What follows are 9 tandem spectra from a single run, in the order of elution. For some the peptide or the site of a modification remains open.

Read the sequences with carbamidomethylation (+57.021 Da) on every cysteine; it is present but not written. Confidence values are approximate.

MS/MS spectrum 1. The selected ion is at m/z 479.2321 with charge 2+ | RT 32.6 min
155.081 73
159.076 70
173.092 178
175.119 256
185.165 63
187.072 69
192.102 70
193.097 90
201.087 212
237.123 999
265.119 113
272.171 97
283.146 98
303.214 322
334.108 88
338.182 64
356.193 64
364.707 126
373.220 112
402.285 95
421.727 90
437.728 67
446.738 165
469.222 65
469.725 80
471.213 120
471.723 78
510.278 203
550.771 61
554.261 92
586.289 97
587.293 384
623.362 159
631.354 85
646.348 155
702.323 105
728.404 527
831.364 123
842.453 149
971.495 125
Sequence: DAM(+15.99)LHTPR isolated at M+1
Estimated probability: 90%
Other candidates: none in contention
Modifications: oxidation on M3; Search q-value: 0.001; Protein: DNA-directed RNA polymerase subunit beta' (rpoC, O67763); Measured neutral mass: 956.450 Da (M+1 peak); Residues the ladder does not order: D1-A2
Annotated peaks: 159.076 a2, 175.119 y1, 187.072 b2, 272.171 y2, 334.108 b3, 356.193 y3-NH3, 373.220 y3, 446.738 prec-CH4SO(2+), 469.725 prec-H2O(2+), 510.278 y4, 623.362 y5

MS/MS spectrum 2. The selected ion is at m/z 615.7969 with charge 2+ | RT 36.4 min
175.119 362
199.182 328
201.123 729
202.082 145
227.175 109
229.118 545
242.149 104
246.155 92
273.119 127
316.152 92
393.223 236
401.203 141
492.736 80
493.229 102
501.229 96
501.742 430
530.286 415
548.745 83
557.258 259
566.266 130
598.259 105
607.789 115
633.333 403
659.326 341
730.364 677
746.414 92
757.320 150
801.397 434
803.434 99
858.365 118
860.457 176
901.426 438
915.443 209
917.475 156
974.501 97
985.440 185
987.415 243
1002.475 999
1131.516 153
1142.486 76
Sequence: VESNAAEHFAR
Estimated probability: 99%
Other candidates: none in contention
Modifications: none; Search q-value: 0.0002; Protein: ATP synthase gamma chain (atpG, O67829); Measured neutral mass: 1229.579 Da; Cleavage: one end was not made by the enzyme; Residues the ladder does not order: none
Annotated peaks: 175.119 y1, 201.123 a2, 202.082 int. SN, 229.118 b2, 246.155 y2, 273.119 int. SNA, 316.152 b3, 393.223 y3, 401.203 y7(2+), 492.736 y9-H2O(2+), 493.229 b9(2+), 501.229 b5, 501.742 y9(2+), 530.286 y4, 557.258 y10-H2O(2+), 566.266 y10(2+), 659.326 y5, 730.364 y6, 801.397 y7, 915.443 y8, 985.440 b9, 1002.475 y9, 1131.516 y10

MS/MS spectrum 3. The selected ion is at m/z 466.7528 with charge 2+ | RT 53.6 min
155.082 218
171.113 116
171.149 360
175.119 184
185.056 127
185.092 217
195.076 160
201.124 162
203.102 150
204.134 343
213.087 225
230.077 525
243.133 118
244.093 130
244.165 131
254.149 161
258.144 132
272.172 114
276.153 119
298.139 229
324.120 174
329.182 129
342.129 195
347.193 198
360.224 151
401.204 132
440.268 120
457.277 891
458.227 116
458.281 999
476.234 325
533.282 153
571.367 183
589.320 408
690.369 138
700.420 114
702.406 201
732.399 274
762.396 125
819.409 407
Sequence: IGTQNFPR
Estimated probability: 90%
Other candidates: none in contention
Modifications: none; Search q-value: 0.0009; Protein: Peptidyl-tRNA hydrolase (pth, O66677); Measured neutral mass: 931.491 Da; Cleavage: one end was not made by the enzyme; Residues the ladder does not order: T3-Q4, N5-F6
Annotated peaks: 171.113 b2, 175.119 y1, 244.165 a3, 254.149 b3-H2O, 272.172 y2, 401.204 y7-H2O(2+), 533.282 y4, 762.396 y6, 819.409 y7

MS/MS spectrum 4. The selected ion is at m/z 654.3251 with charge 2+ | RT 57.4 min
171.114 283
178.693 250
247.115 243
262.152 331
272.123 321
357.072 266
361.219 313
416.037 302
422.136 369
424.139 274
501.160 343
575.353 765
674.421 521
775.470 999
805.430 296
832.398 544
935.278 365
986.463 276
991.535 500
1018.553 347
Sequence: ECNQTVTLVSR isolated at M+1
Estimated probability: 95%
Other candidates: none in contention
Modifications: only the fixed ones; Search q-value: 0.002; Protein: Uncharacterized protein aq_780 (aq_780, O66975); Measured neutral mass: 1306.636 Da (M+1 peak); Residues the ladder does not order: E1-Q4, T7-L8, S10-R11
Annotated peaks: 262.152 y2, 361.219 y3, 575.353 y5, 674.421 y6, 775.470 y7

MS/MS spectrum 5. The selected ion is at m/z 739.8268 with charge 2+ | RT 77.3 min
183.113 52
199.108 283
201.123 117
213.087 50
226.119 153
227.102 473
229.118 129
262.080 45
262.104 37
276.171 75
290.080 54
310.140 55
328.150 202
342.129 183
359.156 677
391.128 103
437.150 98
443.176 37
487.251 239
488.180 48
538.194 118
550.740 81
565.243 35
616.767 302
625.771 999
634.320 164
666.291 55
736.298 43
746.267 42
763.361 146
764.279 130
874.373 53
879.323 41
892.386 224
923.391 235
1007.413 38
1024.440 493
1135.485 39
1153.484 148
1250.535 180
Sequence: IDPETCEFKPQD
Estimated probability: 99%
Other candidates: none in contention
Modifications: only the fixed ones; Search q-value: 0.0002; Protein: Succinyl-CoA ligase alpha subunit (sucD1, O67729); Measured neutral mass: 1477.639 Da; Cleavage: one end was not made by the enzyme; Residues the ladder does not order: I1-D2, Q11-D12
Annotated peaks: 199.108 int. PE-CO, 201.123 a2, 213.087 int. DP, 226.119 int. PQ, 227.102 int. PE, 229.118 b2, 262.104 y2, 276.171 int. FK, 290.080 int. CE, 310.140 int. PET-H2O, 328.150 int. PET, 342.129 y3-NH3, 359.156 y3, 391.128 int. ETC, 437.150 int. CEF, 443.176 int. DPET, 487.251 y4, 488.180 int. PETC, 538.194 int. TCEF, 565.243 int. CEFK, 616.767 y10-H2O(2+), 625.771 y10(2+), 634.320 y5, 763.361 y6, 923.391 y7, 1007.413 y8-NH3, 1024.440 y8, 1153.484 y9, 1250.535 y10

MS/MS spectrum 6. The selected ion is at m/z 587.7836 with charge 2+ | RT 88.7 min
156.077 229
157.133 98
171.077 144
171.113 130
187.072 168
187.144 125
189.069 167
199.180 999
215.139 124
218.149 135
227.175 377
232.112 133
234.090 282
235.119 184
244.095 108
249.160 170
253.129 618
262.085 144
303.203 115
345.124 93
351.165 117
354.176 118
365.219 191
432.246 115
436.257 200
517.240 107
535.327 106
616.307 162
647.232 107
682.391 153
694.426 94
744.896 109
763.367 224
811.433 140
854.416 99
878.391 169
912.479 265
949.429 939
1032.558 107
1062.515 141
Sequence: EGICVVYTPH
Estimated probability: 99%
Other candidates: none in contention
Modifications: only the fixed ones; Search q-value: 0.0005; Protein: YjbQ family protein (aq_1965, O67777); Measured neutral mass: 1173.553 Da; Cleavage: one end was not made by the enzyme; Residues the ladder does not order: E1-G2, I3-V5
Annotated peaks: 156.077 y1, 187.072 b2, 235.119 y2-H2O, 253.129 y2, 354.176 y3, 517.240 y4, 616.307 y5

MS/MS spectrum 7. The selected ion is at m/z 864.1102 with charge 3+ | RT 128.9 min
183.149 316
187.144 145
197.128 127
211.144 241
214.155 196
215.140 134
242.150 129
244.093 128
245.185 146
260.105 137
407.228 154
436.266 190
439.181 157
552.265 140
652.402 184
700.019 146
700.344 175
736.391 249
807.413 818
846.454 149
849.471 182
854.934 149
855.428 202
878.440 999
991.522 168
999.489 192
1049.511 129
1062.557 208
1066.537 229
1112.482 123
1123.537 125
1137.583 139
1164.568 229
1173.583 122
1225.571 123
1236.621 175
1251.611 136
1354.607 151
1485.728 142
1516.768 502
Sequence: KGIHPELKPTTFVCGCGNTFTLL
Estimated probability: 60%
Other candidates: none in contention
Measured neutral mass: 2589.309 Da
Annotated peaks: 245.185 y2, 436.266 b4, 1049.511 b19(2+), 1164.568 b21-H2O(2+), 1173.583 b21(2+)

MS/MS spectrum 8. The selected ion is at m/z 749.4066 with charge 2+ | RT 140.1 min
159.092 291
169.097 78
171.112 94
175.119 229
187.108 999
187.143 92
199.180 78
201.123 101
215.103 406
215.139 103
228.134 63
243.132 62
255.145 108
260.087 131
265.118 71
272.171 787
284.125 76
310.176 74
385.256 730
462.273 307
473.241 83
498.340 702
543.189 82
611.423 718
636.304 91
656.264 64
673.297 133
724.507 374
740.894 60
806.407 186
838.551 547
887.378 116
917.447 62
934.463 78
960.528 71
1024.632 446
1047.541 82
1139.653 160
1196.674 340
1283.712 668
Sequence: DVSGDWNLIILPR
Estimated probability: 99%
Other candidates: none in contention
Modifications: none; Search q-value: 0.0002; Protein: Heterodisulfide reductase subunit C (hdrC, O66717); Measured neutral mass: 1496.799 Da; Cleavage: one end was not made by the enzyme; Residues the ladder does not order: D1-V2
Annotated peaks: 159.092 immonium W, 175.119 y1, 187.108 a2, 215.103 b2, 228.134 int. NL, 255.145 y2-NH3, 260.087 int. SGD, 272.171 y2, 284.125 b3-H2O, 385.256 y3, 498.340 y4, 611.423 y5, 724.507 y6, 740.894 prec-NH3(2+), 838.551 y7, 1024.632 y8, 1139.653 y9, 1196.674 y10, 1283.712 y11

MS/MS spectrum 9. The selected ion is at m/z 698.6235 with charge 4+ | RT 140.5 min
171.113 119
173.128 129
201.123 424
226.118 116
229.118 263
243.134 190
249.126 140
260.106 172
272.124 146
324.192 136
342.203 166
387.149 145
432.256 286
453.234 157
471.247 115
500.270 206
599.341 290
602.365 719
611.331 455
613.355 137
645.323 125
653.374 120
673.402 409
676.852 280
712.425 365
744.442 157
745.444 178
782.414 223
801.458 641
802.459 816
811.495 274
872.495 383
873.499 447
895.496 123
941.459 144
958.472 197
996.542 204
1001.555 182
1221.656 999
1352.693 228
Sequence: EVLEMVQGAMQAGAAGLSIGRNIFQAK isolated at M+2
Estimated probability: 35%
Other candidates: none in contention
Measured neutral mass: 2790.465 Da (M+2 peak)
Annotated peaks: 201.123 a2, 229.118 b2, 324.192 b3-H2O, 342.203 b3, 453.234 b4-H2O, 471.247 b4

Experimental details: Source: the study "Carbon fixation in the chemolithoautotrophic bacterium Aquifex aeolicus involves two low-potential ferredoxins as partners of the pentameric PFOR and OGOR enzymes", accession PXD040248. The sample was sourced from Aquifex aeolicus. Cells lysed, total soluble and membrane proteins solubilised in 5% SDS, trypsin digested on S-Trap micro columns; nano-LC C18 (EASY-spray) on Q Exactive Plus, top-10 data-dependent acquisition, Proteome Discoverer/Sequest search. Conditions of this sample: strain: VF5; material: cells; medium: SME mineral medium with thiosulfate under H2/CO2; time: late exponential phase; extract: total protein extract (5% SDS), S-Trap digestion. The proteins underwent trypsin digestion. Fragmentation mode: HCD.